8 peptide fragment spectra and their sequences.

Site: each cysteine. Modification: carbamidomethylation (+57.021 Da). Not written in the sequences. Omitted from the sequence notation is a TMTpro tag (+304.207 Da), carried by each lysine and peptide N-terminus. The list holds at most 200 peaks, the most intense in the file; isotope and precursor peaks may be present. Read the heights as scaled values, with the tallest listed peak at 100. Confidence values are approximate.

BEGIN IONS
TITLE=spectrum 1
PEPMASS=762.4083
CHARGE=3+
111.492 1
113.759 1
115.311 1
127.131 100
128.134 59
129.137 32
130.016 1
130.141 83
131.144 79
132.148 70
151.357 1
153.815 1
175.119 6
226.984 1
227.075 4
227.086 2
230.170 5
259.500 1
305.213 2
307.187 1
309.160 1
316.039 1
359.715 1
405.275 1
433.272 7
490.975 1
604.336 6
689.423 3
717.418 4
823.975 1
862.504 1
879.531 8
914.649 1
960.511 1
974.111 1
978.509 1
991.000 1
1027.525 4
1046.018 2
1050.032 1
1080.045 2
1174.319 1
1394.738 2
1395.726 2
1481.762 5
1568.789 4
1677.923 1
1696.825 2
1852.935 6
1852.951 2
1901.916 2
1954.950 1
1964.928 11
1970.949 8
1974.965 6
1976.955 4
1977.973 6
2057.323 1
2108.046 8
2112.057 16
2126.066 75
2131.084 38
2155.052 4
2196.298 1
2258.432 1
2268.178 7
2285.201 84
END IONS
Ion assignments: 175.119 y1 +R, 879.531 y5, 1394.738 y10, 1481.762 y11 +S, 1568.789 y12 +S, 1852.951 y15 +GNL, 433.272 b1 +Q, 604.336 b3 +GN, 717.418 b4 +L, 978.509 b7 +SSS, 862.504 y5-NH3, 960.511 b7-H2O, 405.275 a1, 689.423 a4, 2285.201 precursor, 305.213 cleaved tag, 127.131 reporter, 128.134 reporter, 129.137 reporter, 130.141 reporter, 131.144 reporter, 132.148 reporter
Interpretation: QGNLSSSGNQEGSQKR, highly likely
Calculated monoisotopic mass: 2284.2017 Da
Precursor mass error: +0.6 ppm
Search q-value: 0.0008

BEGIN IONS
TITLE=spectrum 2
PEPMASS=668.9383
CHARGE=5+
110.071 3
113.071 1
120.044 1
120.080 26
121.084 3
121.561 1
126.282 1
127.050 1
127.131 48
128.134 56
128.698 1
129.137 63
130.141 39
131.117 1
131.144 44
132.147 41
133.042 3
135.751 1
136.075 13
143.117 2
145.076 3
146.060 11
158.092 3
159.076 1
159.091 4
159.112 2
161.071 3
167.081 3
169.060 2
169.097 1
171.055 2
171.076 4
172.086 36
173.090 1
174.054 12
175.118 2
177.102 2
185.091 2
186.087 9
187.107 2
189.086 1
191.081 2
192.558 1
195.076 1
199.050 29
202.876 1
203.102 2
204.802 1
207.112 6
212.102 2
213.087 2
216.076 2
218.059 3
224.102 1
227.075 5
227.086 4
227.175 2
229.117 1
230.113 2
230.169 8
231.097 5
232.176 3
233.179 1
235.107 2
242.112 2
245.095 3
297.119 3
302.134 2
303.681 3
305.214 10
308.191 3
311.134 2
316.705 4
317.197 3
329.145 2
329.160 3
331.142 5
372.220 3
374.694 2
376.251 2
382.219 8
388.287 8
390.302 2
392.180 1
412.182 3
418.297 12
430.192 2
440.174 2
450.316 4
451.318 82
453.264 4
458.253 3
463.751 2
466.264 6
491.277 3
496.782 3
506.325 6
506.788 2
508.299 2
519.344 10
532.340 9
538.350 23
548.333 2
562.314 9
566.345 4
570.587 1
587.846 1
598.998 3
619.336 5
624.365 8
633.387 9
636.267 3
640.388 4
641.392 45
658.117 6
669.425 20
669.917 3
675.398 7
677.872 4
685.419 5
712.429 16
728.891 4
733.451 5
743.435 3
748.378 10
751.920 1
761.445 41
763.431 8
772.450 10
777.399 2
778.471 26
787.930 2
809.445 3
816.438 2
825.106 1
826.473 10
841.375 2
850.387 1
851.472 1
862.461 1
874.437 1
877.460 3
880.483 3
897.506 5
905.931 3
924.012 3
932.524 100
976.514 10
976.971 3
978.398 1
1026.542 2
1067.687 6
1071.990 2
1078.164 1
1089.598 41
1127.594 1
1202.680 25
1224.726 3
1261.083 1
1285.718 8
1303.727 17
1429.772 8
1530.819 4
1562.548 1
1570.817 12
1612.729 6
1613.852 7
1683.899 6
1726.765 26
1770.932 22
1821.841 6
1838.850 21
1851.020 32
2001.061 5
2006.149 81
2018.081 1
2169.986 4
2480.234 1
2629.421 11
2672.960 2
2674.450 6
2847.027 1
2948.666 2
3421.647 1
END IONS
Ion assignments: 451.318 y1 +K, 538.350 y2 +S, 685.419 y3 +F, 772.450 y4 +S, 376.251 b1 +A, 491.277 b2 +D, 619.336 b3 +Q, 748.378 b4 +E, 1838.850 b13, 110.071 imm. H, 120.080 imm. F, 133.042 imm. C(cam), 136.075 imm. Y, 305.214 cleaved tag, 127.131 reporter, 128.134 reporter, 129.137 reporter, 130.141 reporter, 131.144 reporter, 132.147 reporter, 121.084 imm. F iso1
Interpretation: ADQELM[Oxidation]TYSHDNIICGITSVSFSK, highly likely
Calculated monoisotopic mass: 3339.6612 Da
Precursor mass error: -1.8 ppm
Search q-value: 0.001

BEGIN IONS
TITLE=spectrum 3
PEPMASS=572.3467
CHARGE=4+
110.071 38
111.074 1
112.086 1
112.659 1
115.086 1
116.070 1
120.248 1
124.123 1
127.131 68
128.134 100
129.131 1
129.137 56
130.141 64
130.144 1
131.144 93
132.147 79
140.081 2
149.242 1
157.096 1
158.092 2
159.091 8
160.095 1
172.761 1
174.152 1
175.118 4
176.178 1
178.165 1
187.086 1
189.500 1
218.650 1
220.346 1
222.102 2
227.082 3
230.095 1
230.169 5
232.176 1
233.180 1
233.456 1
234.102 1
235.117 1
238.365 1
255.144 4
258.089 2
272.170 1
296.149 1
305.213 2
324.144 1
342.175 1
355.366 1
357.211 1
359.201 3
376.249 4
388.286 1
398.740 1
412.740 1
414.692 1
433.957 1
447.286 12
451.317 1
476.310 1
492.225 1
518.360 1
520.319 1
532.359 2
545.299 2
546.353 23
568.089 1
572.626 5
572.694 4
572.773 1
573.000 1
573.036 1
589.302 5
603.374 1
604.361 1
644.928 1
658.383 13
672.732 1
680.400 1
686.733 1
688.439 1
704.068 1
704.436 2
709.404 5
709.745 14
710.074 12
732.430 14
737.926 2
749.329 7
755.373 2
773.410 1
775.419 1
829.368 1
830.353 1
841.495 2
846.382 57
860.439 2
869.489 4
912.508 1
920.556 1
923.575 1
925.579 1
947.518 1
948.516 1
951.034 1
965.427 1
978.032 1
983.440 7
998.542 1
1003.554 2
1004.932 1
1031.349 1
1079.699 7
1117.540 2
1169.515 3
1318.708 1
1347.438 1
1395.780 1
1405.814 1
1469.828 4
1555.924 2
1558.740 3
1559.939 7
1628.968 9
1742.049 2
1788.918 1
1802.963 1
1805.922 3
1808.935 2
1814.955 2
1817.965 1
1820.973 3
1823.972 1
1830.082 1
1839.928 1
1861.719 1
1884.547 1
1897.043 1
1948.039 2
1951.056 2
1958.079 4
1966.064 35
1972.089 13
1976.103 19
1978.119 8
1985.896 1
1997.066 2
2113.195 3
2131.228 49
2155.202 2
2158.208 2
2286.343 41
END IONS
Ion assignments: 175.118 y1 +R, 272.170 y2 +P, 359.201 y3 +S, 545.299 y5 +SV, 658.383 y6 +I, 773.410 y7 +D, 860.439 y8 +S, 1117.540 y10 +EQ, 775.419 y11++ +K, 476.310 b4+++, 1628.968 b6 +SD, 1742.049 b7 +I, 158.092 y1-NH3, 255.144 y2-NH3, 342.175 y3-NH3, 568.089 precursor-NH3++++, 2286.343 precursor, 112.086 imm. R-NH3, 305.213 cleaved tag, 127.131 reporter, 128.134 reporter, 129.131 reporter, 129.137 reporter, 130.141 reporter, 130.144 reporter, 131.144 reporter, 132.147 reporter
Interpretation: KKEQSDISVSPR, highly likely
Calculated monoisotopic mass: 2285.3525 Da
Precursor mass error: +2.3 ppm
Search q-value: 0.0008

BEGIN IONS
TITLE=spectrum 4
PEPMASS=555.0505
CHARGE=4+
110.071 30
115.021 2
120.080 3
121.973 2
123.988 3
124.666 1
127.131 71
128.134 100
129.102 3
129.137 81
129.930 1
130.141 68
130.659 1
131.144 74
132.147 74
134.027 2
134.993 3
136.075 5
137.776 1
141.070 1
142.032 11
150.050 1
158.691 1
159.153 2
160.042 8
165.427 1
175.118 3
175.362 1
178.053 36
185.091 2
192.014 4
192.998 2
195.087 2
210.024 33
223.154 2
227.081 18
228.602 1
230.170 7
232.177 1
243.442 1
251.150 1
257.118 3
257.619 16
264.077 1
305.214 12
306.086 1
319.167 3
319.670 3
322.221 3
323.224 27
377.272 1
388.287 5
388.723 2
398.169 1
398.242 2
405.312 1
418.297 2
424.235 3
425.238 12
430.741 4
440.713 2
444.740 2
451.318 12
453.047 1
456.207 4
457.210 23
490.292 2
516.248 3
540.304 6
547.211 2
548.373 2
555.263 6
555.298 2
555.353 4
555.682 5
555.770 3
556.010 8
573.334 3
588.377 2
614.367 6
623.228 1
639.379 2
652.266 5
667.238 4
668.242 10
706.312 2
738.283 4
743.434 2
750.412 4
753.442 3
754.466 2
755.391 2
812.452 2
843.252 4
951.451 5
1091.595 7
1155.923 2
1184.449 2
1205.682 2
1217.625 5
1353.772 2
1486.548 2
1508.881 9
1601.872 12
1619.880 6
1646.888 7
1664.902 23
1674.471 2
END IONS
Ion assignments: 451.318 y1 +K, 588.377 y2 +H, 444.740 y5++ +ENG, 1217.625 y8 +PTM, 490.292 b2 +GQ, 750.412 b4 +M[Oxidation]L, 573.334 b3-CH4SO, 540.304 b7-H2O++, 110.071 imm. H, 305.214 cleaved tag, 127.131 reporter, 128.134 reporter, 129.137 reporter, 130.141 reporter, 131.144 reporter, 132.147 reporter
Interpretation: GQM[Oxidation]LHIPTMENGHK, highly likely
Calculated monoisotopic mass: 2216.1691 Da
Precursor mass error: +1.7 ppm
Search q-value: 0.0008

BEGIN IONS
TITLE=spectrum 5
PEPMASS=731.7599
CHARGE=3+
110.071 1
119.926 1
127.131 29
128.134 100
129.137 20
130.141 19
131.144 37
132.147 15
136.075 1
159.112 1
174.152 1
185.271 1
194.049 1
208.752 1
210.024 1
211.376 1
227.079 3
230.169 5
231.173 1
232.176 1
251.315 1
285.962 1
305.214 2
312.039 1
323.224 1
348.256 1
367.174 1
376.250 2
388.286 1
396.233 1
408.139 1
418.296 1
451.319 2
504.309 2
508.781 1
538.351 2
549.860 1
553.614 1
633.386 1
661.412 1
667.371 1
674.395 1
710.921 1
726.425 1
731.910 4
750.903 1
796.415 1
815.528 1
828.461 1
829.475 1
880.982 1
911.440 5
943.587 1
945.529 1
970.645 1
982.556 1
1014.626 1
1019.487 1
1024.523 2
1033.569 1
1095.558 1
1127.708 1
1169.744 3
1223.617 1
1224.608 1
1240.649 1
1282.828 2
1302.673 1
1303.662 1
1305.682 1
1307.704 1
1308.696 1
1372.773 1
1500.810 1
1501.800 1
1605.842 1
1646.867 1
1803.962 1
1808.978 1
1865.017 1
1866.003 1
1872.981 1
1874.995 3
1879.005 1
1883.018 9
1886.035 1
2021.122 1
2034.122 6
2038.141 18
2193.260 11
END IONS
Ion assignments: 451.319 y1 +K, 538.351 y2 +S, 970.645 y3 +K, 549.860 y4++ +Q, 1169.744 y5 +A, 1282.828 y6 +I, 376.250 b1 +A, 504.309 b2 +Q, 667.371 b3 +Y, 796.415 b4 +E, 911.440 b5 +D, 1024.523 b6 +I, 1095.558 b7 +A, 1223.617 b8 +Q, 828.461 b9++ +K, 348.256 a1, 2193.260 precursor, 408.139 YED internal, 136.075 imm. Y, 305.214 cleaved tag, 127.131 reporter, 128.134 reporter, 129.137 reporter, 130.141 reporter, 131.144 reporter, 132.147 reporter
Interpretation: AQYEDIAQKSK, almost certain
Calculated monoisotopic mass: 2192.2623 Da
Precursor mass error: -2.0 ppm
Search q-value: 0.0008

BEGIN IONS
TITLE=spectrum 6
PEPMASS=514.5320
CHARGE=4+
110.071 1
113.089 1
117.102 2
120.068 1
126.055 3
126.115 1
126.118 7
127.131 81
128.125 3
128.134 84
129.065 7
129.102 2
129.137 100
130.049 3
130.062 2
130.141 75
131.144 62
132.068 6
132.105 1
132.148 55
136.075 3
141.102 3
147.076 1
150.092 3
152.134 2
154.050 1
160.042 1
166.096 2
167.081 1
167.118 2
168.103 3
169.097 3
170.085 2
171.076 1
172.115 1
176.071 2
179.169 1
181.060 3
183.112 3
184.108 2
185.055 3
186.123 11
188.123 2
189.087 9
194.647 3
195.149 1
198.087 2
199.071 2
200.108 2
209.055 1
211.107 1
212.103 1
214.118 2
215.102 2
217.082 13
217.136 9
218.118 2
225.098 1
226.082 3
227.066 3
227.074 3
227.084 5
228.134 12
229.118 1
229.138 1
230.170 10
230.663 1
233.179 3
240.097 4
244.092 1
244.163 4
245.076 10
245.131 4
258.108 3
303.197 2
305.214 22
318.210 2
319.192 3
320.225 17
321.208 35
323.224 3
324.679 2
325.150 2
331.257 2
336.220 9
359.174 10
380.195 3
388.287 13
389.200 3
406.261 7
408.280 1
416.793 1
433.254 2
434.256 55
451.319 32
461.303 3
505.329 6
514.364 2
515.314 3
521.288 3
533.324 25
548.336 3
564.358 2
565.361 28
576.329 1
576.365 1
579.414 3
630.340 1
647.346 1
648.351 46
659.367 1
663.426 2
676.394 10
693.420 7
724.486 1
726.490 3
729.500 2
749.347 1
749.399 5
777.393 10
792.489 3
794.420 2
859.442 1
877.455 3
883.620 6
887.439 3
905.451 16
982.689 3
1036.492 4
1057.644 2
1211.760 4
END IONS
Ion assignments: 451.319 y1 +K, 565.361 y2 +N, 693.420 y3 +Q, 792.489 y4 +V, 434.256 b1 +E, 533.324 b2 +V, 648.351 b3 +D, 777.393 b4 +E, 905.451 b5 +Q, 1036.492 b6 +M, 548.336 y2-NH3, 676.394 y3-NH3, 630.340 b3-H2O, 887.439 b5-H2O, 406.261 a1, 505.329 a2, 749.399 a4, 877.455 a5, 186.123 NV-CO internal, 214.118 NV internal, 215.102 VD internal, 217.082 DE-CO internal, 217.136 ML-CO internal, 227.066 DE-H2O internal, 228.134 LN internal, 240.097 EQ-H2O internal, 245.076 DE internal, 245.131 ML internal, 258.108 EQ internal, 359.174 MLN internal, 305.214 cleaved tag, 126.118 reporter, 127.131 reporter, 128.125 reporter, 128.134 reporter, 129.137 reporter, 130.141 reporter, 131.144 reporter, 132.148 reporter, 229.138 LN internal iso1
Interpretation: EVDEQMLNVQNK, almost certain
Calculated monoisotopic mass: 2054.0963 Da
Precursor mass error: +1.2 ppm
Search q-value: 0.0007

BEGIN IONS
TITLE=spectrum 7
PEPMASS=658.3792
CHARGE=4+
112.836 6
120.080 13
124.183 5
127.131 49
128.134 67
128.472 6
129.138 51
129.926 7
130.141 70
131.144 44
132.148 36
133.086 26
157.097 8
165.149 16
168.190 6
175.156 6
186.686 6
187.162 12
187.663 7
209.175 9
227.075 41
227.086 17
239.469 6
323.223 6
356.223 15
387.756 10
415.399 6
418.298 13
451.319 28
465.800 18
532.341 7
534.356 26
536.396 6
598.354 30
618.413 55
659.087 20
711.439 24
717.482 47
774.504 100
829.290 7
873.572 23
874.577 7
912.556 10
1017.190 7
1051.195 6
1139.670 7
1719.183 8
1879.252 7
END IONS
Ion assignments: 451.319 y1 +K, 598.354 y2 +M[Oxidation], 711.439 y3 +L, 356.223 y3++, 418.298 b1 +I, 618.413 b3 +TV, 717.482 b4 +V, 774.504 b5 +G, 873.572 b6 +V, 534.356 y2-CH4SO, 157.097 VG internal, 127.131 reporter, 128.134 reporter, 129.138 reporter, 130.141 reporter, 131.144 reporter, 132.148 reporter, 874.577 b6 iso1
Interpretation: ITVVGVGAVGM[Oxidation]ACAISILM[Oxidation]K, highly likely
Calculated monoisotopic mass: 2629.4866 Da
Precursor mass error: +0.4 ppm
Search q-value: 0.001

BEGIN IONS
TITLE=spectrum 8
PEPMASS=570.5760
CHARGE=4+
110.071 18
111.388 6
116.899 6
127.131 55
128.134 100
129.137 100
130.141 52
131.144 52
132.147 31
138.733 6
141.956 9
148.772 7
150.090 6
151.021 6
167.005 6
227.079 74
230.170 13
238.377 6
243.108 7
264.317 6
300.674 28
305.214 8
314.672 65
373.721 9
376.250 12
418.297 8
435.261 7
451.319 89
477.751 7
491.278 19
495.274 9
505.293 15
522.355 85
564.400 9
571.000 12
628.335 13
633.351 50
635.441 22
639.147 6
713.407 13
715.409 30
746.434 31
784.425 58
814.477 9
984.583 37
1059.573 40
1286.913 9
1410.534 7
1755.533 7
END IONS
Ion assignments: 451.319 y1 +K, 522.355 y2 +A, 635.441 y3 +L, 376.250 b1 +A, 505.293 b2 +E, 633.351 b3 +Q, 746.434 b4 +I, 1059.573 b7 +NQA, 305.214 cleaved tag, 127.131 reporter, 128.134 reporter, 129.137 reporter, 130.141 reporter, 131.144 reporter, 132.147 reporter
Interpretation: AEQINQAAGEASAVLAK, almost certain
Calculated monoisotopic mass: 2278.2778 Da
Precursor mass error: -1.3 ppm
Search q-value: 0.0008

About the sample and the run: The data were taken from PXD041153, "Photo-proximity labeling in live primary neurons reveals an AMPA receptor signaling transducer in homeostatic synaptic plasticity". The analysed material came from Rattus norvegicus. Photo-proximity labeling with antibody-conjugated flavin photocatalysts was used in live primary rat neurons to biotinylate and recover proteins near the GluA1 subunit of AMPA receptors. Enriched proteins were quantified by TMT multiplexed proteomics to find interactors, leading to a calcium sensor involved in homeostatic plasticity. Protein digestion was performed with trypsin. MS instrument: Orbitrap Exploris 480. The software merged each recognised isotope cluster into one peak at charge 1.